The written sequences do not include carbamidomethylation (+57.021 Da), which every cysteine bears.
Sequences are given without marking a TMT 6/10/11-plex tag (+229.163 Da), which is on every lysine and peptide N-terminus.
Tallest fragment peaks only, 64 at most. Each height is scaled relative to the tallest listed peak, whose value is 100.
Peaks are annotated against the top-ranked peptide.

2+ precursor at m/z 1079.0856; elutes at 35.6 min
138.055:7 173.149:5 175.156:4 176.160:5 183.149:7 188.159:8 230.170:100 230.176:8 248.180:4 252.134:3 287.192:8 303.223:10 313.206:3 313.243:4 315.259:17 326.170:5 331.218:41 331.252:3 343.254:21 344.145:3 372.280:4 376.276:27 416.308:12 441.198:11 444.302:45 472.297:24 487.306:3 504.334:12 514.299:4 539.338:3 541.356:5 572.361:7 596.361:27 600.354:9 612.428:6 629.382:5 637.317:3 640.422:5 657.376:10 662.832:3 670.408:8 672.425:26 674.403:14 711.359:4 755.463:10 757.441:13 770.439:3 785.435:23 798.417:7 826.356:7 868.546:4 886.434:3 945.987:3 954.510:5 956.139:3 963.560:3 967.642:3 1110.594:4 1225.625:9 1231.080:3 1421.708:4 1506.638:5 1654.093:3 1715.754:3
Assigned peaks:
- y1, 376.276
- y2, 504.334
- y4, 672.425
- b1, 343.254
- b2, 472.297
- b3, 600.354
- b4, 657.376
- b5, 785.435
- b8, 1110.594
- b9, 1225.625
- y2-NH3, 487.306
- y5-CH4SO, 755.463
- y6-CH4SO, 868.546
- a1, 315.259
- a2, 444.302
- a3, 572.361
- a4, 629.382
- a5, 757.441
- internal PID, 326.170
- internal IDD, 344.145
- internal PIDD, 441.198
- tag ion, 230.170
Best match: LEQGQPIDDLM(+15.99)PAQK
Reliability: 99%
Close rivals: n/a
Intensity explained: 59% | Cleavages seen: 10 of 14 | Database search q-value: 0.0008 | From protein: Creatine kinase B-type (Ckb, P07335) | Organism: Rattus norvegicus | Neutral mass: 2156.157 Da | Residues whose order the peaks leave open: P6-D8, L10-M11, P12-A13

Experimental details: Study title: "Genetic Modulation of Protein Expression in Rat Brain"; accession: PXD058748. Source organism: Rattus norvegicus. Digestion enzyme: trypsin. Mass spectrometer: Orbitrap Fusion. Fragmentation method: HCD.